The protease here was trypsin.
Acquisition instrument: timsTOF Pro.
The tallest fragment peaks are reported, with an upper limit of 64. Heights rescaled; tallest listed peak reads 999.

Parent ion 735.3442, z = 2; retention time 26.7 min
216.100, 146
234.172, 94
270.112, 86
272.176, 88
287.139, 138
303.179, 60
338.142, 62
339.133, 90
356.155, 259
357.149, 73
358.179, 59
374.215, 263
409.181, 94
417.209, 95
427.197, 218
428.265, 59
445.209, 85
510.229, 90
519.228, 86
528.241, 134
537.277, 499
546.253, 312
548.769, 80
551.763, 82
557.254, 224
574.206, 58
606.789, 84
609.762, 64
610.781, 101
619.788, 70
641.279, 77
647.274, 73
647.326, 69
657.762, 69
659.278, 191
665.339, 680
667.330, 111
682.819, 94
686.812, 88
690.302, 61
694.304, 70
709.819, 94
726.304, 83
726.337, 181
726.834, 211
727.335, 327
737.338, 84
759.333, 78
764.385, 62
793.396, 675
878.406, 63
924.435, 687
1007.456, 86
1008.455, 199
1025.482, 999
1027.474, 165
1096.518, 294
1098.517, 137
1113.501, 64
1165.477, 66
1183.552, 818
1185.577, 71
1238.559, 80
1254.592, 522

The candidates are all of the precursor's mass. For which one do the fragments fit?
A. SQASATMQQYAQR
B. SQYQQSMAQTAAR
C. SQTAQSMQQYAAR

Which one? A, SQASATMQQYAQR.

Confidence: very high
Peak annotations: y8 1025.482, y10 1183.552, y7 924.435, y5 665.339, y6 793.396, y11 1254.592, y4 537.277, p-17^2 isotope 727.335, b6 546.253, y9 1096.518, y3 374.215, b4-18 356.155, b5-18 427.197, p-17^2 726.834, y8-17 1008.455, b7-18 659.278, p-18^2 726.337, b2 216.100, b3 287.139, b6-18 528.241, a5 417.209, y12-18^2 682.819, b3-17 270.112, b5 445.209, y9^2 548.769, y2 303.179